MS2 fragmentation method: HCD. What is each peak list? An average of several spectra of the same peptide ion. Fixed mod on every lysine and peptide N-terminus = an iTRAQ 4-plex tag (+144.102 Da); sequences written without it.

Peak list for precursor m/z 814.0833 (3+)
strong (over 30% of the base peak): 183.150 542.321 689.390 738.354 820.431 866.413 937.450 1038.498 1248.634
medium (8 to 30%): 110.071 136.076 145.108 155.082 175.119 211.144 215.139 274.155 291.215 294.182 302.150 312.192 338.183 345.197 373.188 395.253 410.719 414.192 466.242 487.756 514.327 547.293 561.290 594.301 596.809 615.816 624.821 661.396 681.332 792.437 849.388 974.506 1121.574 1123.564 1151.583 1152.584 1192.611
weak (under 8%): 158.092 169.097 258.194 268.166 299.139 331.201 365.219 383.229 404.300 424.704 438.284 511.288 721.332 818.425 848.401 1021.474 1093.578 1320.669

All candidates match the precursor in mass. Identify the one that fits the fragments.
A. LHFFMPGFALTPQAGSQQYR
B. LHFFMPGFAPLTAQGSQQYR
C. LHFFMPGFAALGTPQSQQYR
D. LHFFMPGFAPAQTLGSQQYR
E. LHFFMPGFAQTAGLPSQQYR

B, LHFFMPGFAPLTAQGSQQYR. Match counts for b and y ions: 22 for A, 25 for B, 20 for C, 22 for D and 21 for E.

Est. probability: 99%
Peaks accounted for: 175.119 y1; 338.183 y2; 466.242 y3; 594.301 y4; 681.332 y5; 738.354 y6; 866.413 y7; 937.450 y8; 1038.498 y9; 1151.583 y10; 1248.634 y11; 624.821 y11++; 258.194 b1; 395.253 b2; 542.321 b3; 689.390 b4; 345.197 b4++; 820.431 b5; 410.719 b5++; 974.506 b7; 487.756 b7++; 1121.574 b8; 561.290 b8++; 1192.611 b9; 596.809 b9++; 158.092 y1-NH3; 721.332 y6-NH3; 848.401 y7-H2O; 849.388 y7-NH3; 424.704 y7-H2O++; 1021.474 y9-NH3; 615.816 y11-H2O++; 514.327 a3; 661.396 a4; 792.437 a5; 1093.578 a8; 155.082 int(PG); 169.097 int(AP); 183.150 int(PL-CO); 211.144 int(PL); 215.139 int(LT); 294.182 int(PLT-H2O); 302.150 int(PGF); 312.192 int(PLT); 373.188 int(PGFA); 383.229 int(APLT); 511.288 int(PLTAQ); 110.071 immonium H; 136.076 immonium Y; 145.108 tag ion; 1152.584 y10 isotope